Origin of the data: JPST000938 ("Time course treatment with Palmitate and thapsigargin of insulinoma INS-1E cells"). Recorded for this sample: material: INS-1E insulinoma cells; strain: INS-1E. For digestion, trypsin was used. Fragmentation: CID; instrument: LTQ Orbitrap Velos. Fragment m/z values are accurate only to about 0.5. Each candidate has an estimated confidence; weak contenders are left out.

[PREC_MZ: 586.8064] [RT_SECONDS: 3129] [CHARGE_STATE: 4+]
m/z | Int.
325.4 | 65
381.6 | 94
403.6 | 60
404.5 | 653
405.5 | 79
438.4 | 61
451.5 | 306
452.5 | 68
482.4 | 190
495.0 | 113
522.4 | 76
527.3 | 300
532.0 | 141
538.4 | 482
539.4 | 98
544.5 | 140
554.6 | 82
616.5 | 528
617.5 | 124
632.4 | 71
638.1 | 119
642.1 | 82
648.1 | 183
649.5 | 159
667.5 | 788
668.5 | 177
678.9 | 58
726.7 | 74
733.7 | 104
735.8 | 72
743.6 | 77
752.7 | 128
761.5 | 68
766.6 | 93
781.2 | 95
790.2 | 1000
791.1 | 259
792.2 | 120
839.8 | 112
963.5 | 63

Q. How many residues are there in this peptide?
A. Its length is 15 residues.

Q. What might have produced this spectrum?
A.
  (itraq8)-VPDPQM(ox)SM(ox)ENLVESK(itraq8) | high

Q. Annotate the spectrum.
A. 404.5: b1 | 405.5: b1 isotope | 451.5: y1 | 452.5: y1 isotope | 495.0: b6++ | 538.4: y2 | 539.4: y2 isotope | 616.5: b3 | 617.5: b3 isotope | 649.5: y3-H2O | 667.5: y3 | 668.5: y3 isotope | 678.9: y9++ | 733.7: b10++ | 743.6: y10-H2O++ | 752.7: y10++ | 766.6: y4 | 781.2: b11-H2O++ | 790.2: b11++ | 839.8: b12++